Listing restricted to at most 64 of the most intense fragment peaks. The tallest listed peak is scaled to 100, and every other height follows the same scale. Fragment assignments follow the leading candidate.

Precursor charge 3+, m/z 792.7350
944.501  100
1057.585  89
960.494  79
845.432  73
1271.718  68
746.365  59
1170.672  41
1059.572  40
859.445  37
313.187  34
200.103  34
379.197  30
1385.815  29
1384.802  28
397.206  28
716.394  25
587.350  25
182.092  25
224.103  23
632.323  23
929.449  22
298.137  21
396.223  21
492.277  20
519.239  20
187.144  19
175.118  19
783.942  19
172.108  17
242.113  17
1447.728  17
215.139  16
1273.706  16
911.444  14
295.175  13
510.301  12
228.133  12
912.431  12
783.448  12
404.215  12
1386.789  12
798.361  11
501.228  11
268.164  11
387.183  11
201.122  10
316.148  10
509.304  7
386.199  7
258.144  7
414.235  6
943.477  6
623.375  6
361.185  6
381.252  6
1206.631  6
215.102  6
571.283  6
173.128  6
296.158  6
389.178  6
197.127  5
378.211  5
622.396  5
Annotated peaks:
215.102: b2
224.103: internal PGS-H2O
242.113: internal PGS
258.144: y2-H2O
268.164: internal LPG
298.137: b3-H2O
316.148: b3
386.199: y3-H2O
387.183: y3-NH3
389.178: internal PGSF
397.206: b4-H2O
404.215: y3
501.228: y4-H2O
519.239: y4
632.323: y5
746.365: y6
798.361: b8-H2O
845.432: y15++
859.445: y7
911.444: b9-H2O
912.431: b9-NH3
929.449: b9
943.477: y8-NH3
960.494: y8
1059.572: y9
1206.631: y10
1447.728: y13
Putative IDs:
  VDTVNASELPGSFVTINLDQEK 0.99
Mods: none
Calculated mass: 2375.1856 Da
Error: -1.0 ppm
Share of listed intensity explained: 42%
Bond coverage: 12 of 21
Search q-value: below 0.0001
Order taken from the database: V1-D2, V4-S7, E8-L9, P10-S12, Q20-K22

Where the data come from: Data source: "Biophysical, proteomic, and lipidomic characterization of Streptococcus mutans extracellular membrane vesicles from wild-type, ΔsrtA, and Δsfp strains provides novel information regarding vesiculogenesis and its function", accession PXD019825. Sample organism: Streptococcus mutans serotype C. Recorded for this sample: material: cytoplasmic membrane; medium: Terleckyj defined medium; genotype: sfp deletion. Proteins were digested with trypsin. Spectra from Q Exactive HF.